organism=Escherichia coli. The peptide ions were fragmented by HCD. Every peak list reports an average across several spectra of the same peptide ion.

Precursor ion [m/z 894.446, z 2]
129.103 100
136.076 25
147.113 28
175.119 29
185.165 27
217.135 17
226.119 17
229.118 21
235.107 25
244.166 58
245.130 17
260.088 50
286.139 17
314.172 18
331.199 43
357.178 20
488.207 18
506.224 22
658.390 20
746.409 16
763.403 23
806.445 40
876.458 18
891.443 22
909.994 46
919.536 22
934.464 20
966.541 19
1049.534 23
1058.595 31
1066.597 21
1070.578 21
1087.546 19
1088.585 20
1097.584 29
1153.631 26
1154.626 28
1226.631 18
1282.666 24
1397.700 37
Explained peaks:
129.10 → y1-H2O
244.17 → y2
331.20 → y3
806.45 → y7
1397.70 → y12
147.11 → y1
1154.63 → y10+i
1153.63 → y10
235.11 → a2
1282.67 → y11
763.40 → y13^2
506.22 → b4
919.54 → y8
1066.60 → y9
314.17 → y3-NH3
Peptide call: DFKDESFISQFLSPK (99%)
Mods: none
Chemical formula: C83H122N18O26
Monoisotopic mass: 1786.8778 Da
Cleavages seen: 10 of 14
From protein: Uncharacterized protein YcgB (ycgB, P29013)
Protein's organism: Escherichia coli
Residues the ladder does not order: D1-F2, S9-L12